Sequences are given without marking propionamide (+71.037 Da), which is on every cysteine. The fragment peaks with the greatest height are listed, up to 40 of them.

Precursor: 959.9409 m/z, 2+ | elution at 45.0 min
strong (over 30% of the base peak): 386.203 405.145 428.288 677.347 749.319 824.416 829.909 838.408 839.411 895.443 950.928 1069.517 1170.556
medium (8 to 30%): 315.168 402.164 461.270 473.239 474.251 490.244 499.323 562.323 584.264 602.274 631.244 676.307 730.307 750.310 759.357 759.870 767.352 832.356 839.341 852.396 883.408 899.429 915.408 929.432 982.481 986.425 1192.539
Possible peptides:
1. SQADSLM[Oxidation]TSSAFDTSQVK (99%)
Formula: C78H127N21O33S
Error: +2.4 ppm
Bond coverage: 11 of 17
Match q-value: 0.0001
Protein: Spectrin alpha chain, non-erythrocytic 1 (SPTAN1, Q13813)
Neutral mass: 1917.867 Da
Specificity: one end was not made by the enzyme
Residues whose order the peaks leave open: S1-Q2, A3-D4, S5-L6, S15-K18
Annotated peaks:
- internal-SQV, 315.168
- b(4), 402.164
- y(4), 461.270
- y(5), 562.323
- b(6)-H2O, 584.264
- b(6), 602.274
- y(6), 677.347
- b(7), 749.319
- y(14) 2+, 759.357
- y(7), 824.416
- b(8)-H2O, 832.356
- y(16) 2+, 852.396
- y(8), 895.443
- parent-H2O 2+, 950.928
- y(9), 982.481
- y(10), 1069.517
- y(11), 1170.556

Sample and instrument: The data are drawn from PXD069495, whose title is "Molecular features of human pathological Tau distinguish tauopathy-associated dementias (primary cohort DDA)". Species sampled: Homo sapiens. Sample details: material: cerebral cortex; clinical group: Alzheimer disease; extract: sarkosyl-insoluble fraction. Digestion protease: trypsin. The data come from timsTOF Pro.